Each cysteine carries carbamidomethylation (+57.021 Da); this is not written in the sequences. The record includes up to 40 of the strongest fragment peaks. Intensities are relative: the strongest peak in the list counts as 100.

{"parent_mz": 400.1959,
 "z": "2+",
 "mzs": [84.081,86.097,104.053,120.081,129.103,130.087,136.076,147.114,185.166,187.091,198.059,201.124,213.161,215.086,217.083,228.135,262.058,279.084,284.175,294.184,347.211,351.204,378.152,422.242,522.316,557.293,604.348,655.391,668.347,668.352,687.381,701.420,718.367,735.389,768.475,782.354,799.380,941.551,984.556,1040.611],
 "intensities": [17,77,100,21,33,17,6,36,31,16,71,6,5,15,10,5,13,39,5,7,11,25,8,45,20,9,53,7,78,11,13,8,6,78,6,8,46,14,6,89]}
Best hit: MM(ox)VAGFK 0.98
Molecular formula: C35H58N8O9S2
Calculated monoisotopic mass: 798.3768 Da
Precursor mass error: +0.5 ppm
Backbone bonds with an ion: 6 of 6
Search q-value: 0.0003
Source protein: Heterogeneous nuclear ribonucleoprotein U (HNRNPU, Q00839)
Location: 537-543
Observed mass: 798.377 Da
Stretches of unproven order: none
Ion assignments:
y1 +K 147.114
y2 +F 294.184
y3 +G 351.204
y4 +A 422.242
y6 +M(ox)V 668.347
b2 +MM(ox) 279.084
b3 +V 378.152
y1-H2O 129.103
y1-NH3 130.087
y6-CH4SO 604.348
b2-CH4SO 215.086
int(VAG) 228.135
imm(K-NH3) 84.081
imm(M) 104.053
imm(F) 120.081

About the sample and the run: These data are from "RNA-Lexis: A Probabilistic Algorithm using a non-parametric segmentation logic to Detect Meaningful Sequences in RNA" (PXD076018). Sample origin: Homo sapiens. Digestion was done with trypsin. The instrument in this experiment was Orbitrap Exploris 480. Charge deconvolution was applied to those fragments whose charge was readable.